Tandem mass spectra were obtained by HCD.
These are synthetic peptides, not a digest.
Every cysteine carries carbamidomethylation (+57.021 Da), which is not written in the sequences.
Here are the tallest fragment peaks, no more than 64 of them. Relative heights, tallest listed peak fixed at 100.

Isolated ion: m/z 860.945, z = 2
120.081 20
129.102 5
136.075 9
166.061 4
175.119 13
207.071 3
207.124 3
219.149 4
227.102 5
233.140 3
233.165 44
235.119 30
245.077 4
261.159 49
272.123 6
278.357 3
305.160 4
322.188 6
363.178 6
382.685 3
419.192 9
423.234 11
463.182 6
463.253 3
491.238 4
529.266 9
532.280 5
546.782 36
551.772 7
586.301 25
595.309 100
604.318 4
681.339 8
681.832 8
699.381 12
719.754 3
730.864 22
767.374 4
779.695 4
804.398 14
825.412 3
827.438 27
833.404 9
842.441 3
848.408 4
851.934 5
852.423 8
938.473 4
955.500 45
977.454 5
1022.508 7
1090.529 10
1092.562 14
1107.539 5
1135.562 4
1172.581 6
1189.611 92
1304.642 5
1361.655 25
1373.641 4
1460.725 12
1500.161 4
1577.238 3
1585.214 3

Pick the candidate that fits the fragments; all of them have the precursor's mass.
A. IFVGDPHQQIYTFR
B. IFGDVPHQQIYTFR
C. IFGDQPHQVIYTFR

A, which is IFVGDPHQQIYTFR. Matched b and y ion counts: 20 for A, 17 for B and 11 for C.

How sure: 99%
Fragment assignments: y9++ at 595.309, y9 at 1189.611, b2 at 261.159, y7 at 955.500, a2 at 233.165, y8++ at 546.782, int. PH at 235.119, y6 at 827.438, y4 at 586.301, y11 at 1361.655, y12++ at 730.864, Imm-F at 120.081, y13++ at 804.398, y8 at 1092.562, y1 at 175.119, y5 at 699.381, y12 at 1460.725, y3 at 423.234, Imm-Y at 136.075, int. FVGD at 419.192, y11++ at 681.339, precursor-NH3++ at 852.423, b9 at 1022.508, y2 at 322.188, int. PHQ at 363.178, int. VGD at 272.123, y9-NH3 at 1172.581, precursor-H2O++ at 851.934, b5 at 532.280, y10 at 1304.642, int. PHQQI at 604.318, y2-NH3 at 305.160, y7-NH3 at 938.473, int. PHQQ at 491.238, int. PH-CO at 207.124